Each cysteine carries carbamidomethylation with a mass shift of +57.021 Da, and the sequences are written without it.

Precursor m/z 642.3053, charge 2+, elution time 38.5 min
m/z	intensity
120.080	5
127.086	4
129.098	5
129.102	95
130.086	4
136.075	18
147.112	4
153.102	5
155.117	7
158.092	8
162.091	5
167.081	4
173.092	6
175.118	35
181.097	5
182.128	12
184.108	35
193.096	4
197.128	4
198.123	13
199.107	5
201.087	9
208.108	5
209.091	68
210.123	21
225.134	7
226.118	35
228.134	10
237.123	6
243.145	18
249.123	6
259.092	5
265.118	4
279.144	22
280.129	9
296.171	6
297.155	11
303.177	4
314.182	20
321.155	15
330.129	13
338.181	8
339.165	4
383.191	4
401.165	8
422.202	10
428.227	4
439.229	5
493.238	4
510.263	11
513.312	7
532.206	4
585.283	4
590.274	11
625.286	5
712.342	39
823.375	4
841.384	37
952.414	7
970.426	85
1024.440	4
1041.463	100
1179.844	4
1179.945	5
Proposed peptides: {"NKAEEAMATYR": "secure"}
Modifications: none; Theoretical neutral mass: 1282.5976 Da; Intensity explained: 58%; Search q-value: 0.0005; Organism: Homo sapiens; Observed mass: 1282.596 Da
Ions assigned: imm Y at 136.075 | y1-NH3 at 158.092 | int AT at 173.092 | y1 at 175.118 | int AE at 201.087 | b2-H2O at 225.134 | b2-NH3 at 226.118 | int TY-CO at 237.123 | b2 at 243.145 | int EE at 259.092 | int TY at 265.118 | b3-H2O at 296.171 | b3-NH3 at 297.155 | b3 at 314.182 | y5²⁺ at 321.155 | int AEE at 330.129 | y2 at 338.181 | int AEEA at 401.165 | y3-NH3 at 422.202 | y3 at 439.229 | y4-NH3 at 493.238 | y4 at 510.263 | y10²⁺ at 585.283 | b6-H2O at 625.286 | y6 at 712.342 | y7-H2O at 823.375 | y7 at 841.384 | y8-H2O at 952.414 | y8 at 970.426 | y9-NH3 at 1024.440 | y9 at 1041.463

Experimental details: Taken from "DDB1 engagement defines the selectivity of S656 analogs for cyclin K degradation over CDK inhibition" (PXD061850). The sample derives from Homo sapiens. The peptides come from proteins digested with trypsin. Acquisition details: instrument Q Exactive HF, fragmentation HCD.